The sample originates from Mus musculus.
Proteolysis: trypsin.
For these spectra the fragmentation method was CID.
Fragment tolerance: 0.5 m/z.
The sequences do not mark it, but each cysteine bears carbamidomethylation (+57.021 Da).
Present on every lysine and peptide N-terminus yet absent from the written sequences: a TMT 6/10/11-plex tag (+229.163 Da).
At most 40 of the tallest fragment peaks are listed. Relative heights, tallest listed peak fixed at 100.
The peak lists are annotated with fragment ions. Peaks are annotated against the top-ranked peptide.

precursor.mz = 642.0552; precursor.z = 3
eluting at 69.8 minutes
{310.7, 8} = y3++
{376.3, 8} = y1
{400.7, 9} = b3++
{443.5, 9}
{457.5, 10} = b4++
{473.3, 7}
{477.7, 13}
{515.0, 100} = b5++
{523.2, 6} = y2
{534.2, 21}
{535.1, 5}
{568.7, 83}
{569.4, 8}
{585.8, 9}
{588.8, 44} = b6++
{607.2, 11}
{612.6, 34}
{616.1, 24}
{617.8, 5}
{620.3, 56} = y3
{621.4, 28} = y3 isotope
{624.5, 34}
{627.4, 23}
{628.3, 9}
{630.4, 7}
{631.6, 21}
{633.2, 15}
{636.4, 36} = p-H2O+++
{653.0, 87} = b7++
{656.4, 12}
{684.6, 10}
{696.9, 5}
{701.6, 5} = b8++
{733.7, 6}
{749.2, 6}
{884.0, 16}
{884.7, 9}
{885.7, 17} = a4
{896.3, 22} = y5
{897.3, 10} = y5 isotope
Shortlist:
  KVNIDFEPFK [high]
Modified residues: only the fixed ones | Elemental formula: C83[13C]12H149N16[15N]3O22 | Theoretical neutral mass: 1923.1438 Da | Error: -0.0 ppm | Matched intensity: 53% | Bonds covered: 7 of 9 | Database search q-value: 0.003 | Protein: Eukaryotic peptide chain release factor subunit 1 (Etf1, Q8BWY3) | Residues: 109-118 | Neutral mass: 1923.144 Da